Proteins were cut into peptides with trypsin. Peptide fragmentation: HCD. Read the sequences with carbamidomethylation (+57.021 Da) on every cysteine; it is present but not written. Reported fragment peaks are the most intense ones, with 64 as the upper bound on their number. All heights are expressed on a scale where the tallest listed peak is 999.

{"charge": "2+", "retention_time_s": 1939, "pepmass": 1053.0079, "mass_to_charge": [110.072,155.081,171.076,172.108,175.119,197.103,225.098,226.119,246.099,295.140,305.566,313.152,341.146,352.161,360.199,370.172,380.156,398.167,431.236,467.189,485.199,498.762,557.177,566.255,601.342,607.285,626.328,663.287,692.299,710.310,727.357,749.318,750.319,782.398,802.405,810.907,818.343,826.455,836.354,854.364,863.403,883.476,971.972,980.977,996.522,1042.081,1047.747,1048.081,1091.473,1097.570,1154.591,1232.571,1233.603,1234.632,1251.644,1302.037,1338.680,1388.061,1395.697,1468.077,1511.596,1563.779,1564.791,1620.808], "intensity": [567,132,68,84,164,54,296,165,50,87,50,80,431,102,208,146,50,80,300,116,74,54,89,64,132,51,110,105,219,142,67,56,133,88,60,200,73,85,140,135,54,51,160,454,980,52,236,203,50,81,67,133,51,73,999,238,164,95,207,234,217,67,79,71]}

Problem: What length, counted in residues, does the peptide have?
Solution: Residues: 24.

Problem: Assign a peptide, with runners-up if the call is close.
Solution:
1. GSPGADGPAGSPGTP[Oxidation]GPQGIAGQR: 0.90

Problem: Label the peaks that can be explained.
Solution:
PG internal 155.081
P[Oxidation]G internal 171.076
y1 175.119
PQ internal 226.119
SPGA internal 313.152
PGAD internal 341.146
b5-H2O 352.161
y3 360.199
b5 370.172
PGADG internal 398.167
y4 431.236
b6-H2O 467.189
b6 485.199
y6 601.342
y13²⁺ 626.328
b9-H2O 692.299
b9 710.310
b10-H2O 749.318
y17²⁺ 782.398
y18²⁺ 810.907
y8 826.455
b11-H2O 836.354
b11 854.364
y9 883.476
y22-H2O²⁺ 971.972
y22²⁺ 980.977
y10 996.522
b14-H2O 1091.473
y11 1097.570
y12 1154.591
y13 1251.644
y14 1338.680
y15 1395.697
y17 1563.779
y17 13C 1564.791
y18 1620.808

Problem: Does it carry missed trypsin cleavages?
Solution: No.

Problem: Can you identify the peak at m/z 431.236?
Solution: m/z 431.236, ion y4, the last 4 residues (AGQR), charge 1+.

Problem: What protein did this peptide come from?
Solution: Collagen alpha-1(I) chain (Col1a1, P11087), residues 924 to 947.